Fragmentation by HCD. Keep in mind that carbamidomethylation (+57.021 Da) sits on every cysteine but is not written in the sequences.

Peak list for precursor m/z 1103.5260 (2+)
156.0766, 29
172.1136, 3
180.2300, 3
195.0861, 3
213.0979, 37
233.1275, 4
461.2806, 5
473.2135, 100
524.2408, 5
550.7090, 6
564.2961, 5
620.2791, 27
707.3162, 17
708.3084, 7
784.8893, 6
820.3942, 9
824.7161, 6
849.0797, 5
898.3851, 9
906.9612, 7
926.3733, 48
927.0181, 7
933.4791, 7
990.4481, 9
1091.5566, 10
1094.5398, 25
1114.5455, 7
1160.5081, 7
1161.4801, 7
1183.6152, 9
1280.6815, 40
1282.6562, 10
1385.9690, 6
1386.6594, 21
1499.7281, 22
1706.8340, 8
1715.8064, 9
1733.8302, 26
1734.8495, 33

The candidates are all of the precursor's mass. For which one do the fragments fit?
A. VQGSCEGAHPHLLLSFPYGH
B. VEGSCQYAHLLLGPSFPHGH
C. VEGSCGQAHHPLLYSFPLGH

VQGSCEGAHPHLLLSFPYGH, choice A. Matched b and y fragment ions: 14 for A, 2 for B and 8 for C.

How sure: 0.99
Interpreted peaks: y4 473.2135; b9 926.3733; y11 1280.6815; y2 213.0979; y1 156.0766; y5 620.2791; b16 1733.8302; parent-H2O++ 1094.5398; b14 1499.7281; b13 1386.6594; y6 707.3162; b16-H2O 1715.8064; a9 898.3851; y7 820.3942; y10 1183.6152; y8 933.4791; b11 1160.5081; b17-H2O++ 906.9612; b15-H2O++ 784.8893; y2-H2O 195.0861